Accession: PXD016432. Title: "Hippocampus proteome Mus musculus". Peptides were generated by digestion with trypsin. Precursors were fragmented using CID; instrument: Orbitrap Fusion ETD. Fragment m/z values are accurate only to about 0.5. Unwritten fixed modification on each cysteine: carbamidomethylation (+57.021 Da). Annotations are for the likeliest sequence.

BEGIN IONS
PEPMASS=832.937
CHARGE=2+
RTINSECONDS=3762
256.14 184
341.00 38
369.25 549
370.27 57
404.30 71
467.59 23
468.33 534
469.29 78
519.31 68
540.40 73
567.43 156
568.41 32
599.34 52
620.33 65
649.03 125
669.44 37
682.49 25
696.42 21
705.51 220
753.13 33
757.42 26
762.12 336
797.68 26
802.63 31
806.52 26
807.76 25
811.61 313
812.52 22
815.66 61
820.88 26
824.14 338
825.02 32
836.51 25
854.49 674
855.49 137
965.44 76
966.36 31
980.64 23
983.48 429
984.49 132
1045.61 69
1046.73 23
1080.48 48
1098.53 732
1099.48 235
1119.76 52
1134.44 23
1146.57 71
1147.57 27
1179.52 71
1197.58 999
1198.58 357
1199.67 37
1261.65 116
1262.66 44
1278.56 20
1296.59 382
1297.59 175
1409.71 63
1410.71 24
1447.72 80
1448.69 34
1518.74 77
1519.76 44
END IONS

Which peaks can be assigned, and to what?
| m/z | ion |
|---|---|
| 404.30 | y3+ +WAK |
| 519.31 | y4+ +D |
| 620.33 | y5+ +T |
| 757.42 | y6+ +H |
| 854.49 | y7+ +P |
| 983.48 | y8+ +E |
| 1098.53 | y9+ +D |
| 1197.58 | y10+ +V |
| 599.34 | y10++ |
| 1296.59 | y11+ +V |
| 649.03 | y11++ |
| 1409.71 | y12+ +L |
| 705.51 | y12++ |
| 762.12 | y13++ +L |
| 256.14 | b2+ +(carb)-VL |
| 369.25 | b3+ +L |
| 468.33 | b4+ +V |
| 567.43 | b5+ +V |
| 682.49 | b6+ +D |
| 811.61 | b7+ +E |
| 1045.61 | b9+ +PH |
| 1146.57 | b10+ +T |
| 1261.65 | b11+ +D |
| 1447.72 | b12+ +W |
| 1518.74 | b13+ +A |
| 836.51 | y7-H2O+ |
| 965.44 | y8-H2O+ |
| 1080.48 | y9-H2O+ |
| 1179.52 | y10-H2O+ |
| 1278.56 | y11-H2O+ |
| 824.14 | parent-H2O++ |
| 370.27 | b3+ iso1 |
| 469.29 | b4+ iso1 |
| 568.41 | b5+ iso1 |
| 812.52 | b7+ iso1 |
| 855.49 | y7+ iso1 |
| 984.49 | y8+ iso1 |
| 1046.73 | b9+ iso1 |
| 1099.48 | y9+ iso1 |
| 1147.57 | b10+ iso1 |
| 1198.58 | y10+ iso1 |
| 1262.66 | b11+ iso1 |
| 1297.59 | y11+ iso1 |
| 1410.71 | y12+ iso1 |
| 1448.69 | b12+ iso1 |
| 1519.76 | b13+ iso1 |

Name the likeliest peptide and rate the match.
1. (carb)-VLLVVDEPHTDWAK [90%]